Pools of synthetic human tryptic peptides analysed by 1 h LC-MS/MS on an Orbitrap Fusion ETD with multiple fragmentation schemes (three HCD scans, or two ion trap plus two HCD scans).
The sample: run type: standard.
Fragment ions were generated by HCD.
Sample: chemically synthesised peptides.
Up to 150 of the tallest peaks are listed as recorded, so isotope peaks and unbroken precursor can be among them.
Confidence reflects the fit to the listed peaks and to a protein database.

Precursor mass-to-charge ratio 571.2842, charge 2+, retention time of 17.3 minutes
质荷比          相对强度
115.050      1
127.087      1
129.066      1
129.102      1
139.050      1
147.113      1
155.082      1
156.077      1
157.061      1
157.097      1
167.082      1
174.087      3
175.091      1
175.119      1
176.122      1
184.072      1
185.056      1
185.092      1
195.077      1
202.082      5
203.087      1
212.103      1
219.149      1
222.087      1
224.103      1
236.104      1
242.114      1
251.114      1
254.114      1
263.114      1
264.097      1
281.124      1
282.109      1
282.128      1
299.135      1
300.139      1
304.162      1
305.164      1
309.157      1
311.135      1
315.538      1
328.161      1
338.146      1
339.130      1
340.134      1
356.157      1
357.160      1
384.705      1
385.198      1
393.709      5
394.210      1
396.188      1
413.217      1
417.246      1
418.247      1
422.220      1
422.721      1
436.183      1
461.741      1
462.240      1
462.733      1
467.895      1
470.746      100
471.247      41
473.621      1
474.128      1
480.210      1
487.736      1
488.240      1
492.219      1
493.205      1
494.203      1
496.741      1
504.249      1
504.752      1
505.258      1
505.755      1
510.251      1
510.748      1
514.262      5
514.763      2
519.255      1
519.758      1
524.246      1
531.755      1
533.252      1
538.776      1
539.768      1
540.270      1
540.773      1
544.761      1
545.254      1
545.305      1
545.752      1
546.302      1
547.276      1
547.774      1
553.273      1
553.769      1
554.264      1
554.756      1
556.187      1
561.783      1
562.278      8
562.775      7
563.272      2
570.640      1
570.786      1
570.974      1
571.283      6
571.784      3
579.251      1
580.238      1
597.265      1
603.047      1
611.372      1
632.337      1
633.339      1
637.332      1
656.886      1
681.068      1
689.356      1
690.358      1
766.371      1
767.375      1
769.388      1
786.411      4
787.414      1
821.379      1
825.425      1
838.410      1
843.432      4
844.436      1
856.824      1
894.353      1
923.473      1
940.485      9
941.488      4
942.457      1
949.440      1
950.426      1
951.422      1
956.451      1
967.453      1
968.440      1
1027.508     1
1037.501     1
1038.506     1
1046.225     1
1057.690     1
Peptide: NSPGPGSQIER (good)
Modifications: none; Theoretical neutral mass: 1140.5523 Da; Precursor error: +1.3 ppm; Intensity explained: 95%; Precursor neutral mass: 1140.554 Da; Residues whose order the peaks leave open: none
Marked peaks:
127.087 internal PG-CO
155.082 internal PG
157.097 internal SP-CO
167.082 internal SP-H2O
174.087 a2
175.091 a2 M+1
175.119 y1
176.122 y1 M+1
184.072 b2-H2O
185.056 b2-NH3
185.092 internal SP
202.082 b2
203.087 b2 M+1
212.103 internal GPG
224.103 internal SPG-H2O
242.114 internal SPG
281.124 b3-H2O
282.109 b3-NH3
282.128 b3-H2O M+1
299.135 b3
300.139 b3 M+1
304.162 y2
305.164 y2 M+1
309.157 internal PGPG
328.161 a4
338.146 b4-H2O
339.130 b4-NH3
340.134 b4-NH3 M+1
356.157 b4
357.160 b4 M+1
384.705 y7-H2O 2+
385.198 y7-NH3 2+
393.709 y7 2+
394.210 y7 2+ M+1
396.188 internal PGPGS
413.217 y8-H2O 2+
417.246 y3
418.247 y3 M+1
422.220 y8 2+
422.721 y8 2+ M+1
436.183 b5-NH3
461.741 y9-H2O 2+
462.240 y9-H2O 2+ M+1
470.746 y9 2+
471.247 y9 2+ M+1
492.219 b6-H2O
493.205 b6-NH3
505.258 y10-H2O 2+
505.755 y10-H2O 2+ M+1
514.262 y10 2+
514.763 y10 2+ M+1
524.246 internal PGPGSQ
545.305 y4
562.278 p-H2O 2+
562.775 p-H2O 2+ M+1
563.272 p-H2O 2+ M+2
571.283 p 2+
571.784 p 2+ M+1
579.251 b7-H2O
580.238 b7-NH3
597.265 b7
632.337 y5
633.339 y5 M+1
689.356 y6
690.358 y6 M+1
769.388 y7-NH3
786.411 y7
787.414 y7 M+1
821.379 b9-NH3
825.425 y8-H2O
838.410 b9
843.432 y8
844.436 y8 M+1
940.485 y9
941.488 y9 M+1
949.440 b10-H2O
950.426 b10-NH3
951.422 b10-NH3 M+1
967.453 b10
1027.508 y10